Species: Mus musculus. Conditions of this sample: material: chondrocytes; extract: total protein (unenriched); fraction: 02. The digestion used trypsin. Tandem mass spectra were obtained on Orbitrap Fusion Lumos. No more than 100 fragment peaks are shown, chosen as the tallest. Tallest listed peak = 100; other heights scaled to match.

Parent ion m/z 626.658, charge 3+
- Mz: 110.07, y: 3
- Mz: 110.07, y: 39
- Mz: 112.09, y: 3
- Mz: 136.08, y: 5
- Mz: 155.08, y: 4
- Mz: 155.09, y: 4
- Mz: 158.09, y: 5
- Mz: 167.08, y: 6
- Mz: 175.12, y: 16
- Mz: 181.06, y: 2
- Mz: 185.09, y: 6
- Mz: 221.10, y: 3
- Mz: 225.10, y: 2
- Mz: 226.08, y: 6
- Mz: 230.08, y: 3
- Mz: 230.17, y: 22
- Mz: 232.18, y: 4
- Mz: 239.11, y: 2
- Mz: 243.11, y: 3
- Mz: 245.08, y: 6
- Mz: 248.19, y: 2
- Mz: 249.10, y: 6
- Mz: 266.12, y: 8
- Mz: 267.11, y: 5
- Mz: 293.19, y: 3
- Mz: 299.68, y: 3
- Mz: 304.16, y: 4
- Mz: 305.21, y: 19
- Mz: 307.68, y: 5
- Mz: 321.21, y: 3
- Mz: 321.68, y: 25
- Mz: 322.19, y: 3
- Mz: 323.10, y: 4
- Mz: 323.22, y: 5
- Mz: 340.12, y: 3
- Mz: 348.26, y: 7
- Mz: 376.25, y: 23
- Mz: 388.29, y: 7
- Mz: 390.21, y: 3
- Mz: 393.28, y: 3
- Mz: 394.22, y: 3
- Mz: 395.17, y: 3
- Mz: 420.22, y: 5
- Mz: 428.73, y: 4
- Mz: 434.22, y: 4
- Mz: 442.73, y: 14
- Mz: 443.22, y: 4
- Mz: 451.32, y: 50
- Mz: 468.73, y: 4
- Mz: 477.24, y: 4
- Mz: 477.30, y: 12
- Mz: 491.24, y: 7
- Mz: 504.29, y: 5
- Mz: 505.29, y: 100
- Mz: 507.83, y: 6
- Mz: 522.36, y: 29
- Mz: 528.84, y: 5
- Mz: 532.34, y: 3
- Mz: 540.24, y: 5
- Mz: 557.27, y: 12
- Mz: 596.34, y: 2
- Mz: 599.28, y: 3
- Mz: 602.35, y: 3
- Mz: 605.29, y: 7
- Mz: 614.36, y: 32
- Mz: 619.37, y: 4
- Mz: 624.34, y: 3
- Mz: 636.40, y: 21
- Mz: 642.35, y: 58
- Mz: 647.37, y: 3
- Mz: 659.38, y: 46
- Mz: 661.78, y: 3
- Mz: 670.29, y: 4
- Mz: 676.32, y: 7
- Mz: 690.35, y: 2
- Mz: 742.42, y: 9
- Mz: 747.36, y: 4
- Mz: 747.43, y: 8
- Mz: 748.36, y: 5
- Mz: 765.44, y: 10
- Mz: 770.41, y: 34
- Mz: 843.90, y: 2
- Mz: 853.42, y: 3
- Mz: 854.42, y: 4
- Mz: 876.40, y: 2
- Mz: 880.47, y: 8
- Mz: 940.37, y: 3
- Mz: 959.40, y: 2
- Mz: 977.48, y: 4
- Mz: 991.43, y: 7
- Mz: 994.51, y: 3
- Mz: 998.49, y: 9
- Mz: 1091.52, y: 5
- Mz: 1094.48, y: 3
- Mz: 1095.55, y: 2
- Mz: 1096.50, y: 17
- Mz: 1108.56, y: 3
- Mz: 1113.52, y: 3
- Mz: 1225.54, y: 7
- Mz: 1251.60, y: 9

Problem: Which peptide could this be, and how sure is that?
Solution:
#1 (tmtpro)-AEHQNNDENAK(tmtpro) (prob. 0.99)

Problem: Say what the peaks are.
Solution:
* 505.29 = b2
* 642.35 = b3
* 451.32 = y1
* 110.07 = H immonium
* 770.41 = b4
* 614.36 = a3
* 522.36 = y2
* 321.68 = b3²⁺
* 376.25 = b1
* 636.40 = y3
* 305.21 = tag ion
* 1096.50 = b7-NH3
* 442.73 = b5²⁺
* 477.30 = a2
* 557.27 = b7²⁺
* 765.44 = y4
* 998.49 = b6
* 742.42 = a4
* 880.47 = y5
* 266.12 = int. HQ
* 747.43 = y4-H2O
* 491.24 = b6-NH3²⁺
* 1225.54 = b8-NH3
* 348.26 = a1
* 245.08 = int. DE
* 249.10 = int. EH-H2O
* 267.11 = int. EH
* 1091.52 = y7-NH3
* 670.29 = b9-NH3²⁺
* 434.22 = b5-NH3²⁺
* 977.48 = y6-NH3
* 619.37 = y3-NH3
* 395.17 = int. EHQ
* 1108.56 = y7
* 1113.52 = b7
* 624.34 = b3-H2O
* 230.08 = int. ND
* 994.51 = y6
* 243.11 = int. QN
* 239.11 = int. EH-CO

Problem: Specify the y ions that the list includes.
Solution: y1, y2, y3, y4, y5, y6 and y7.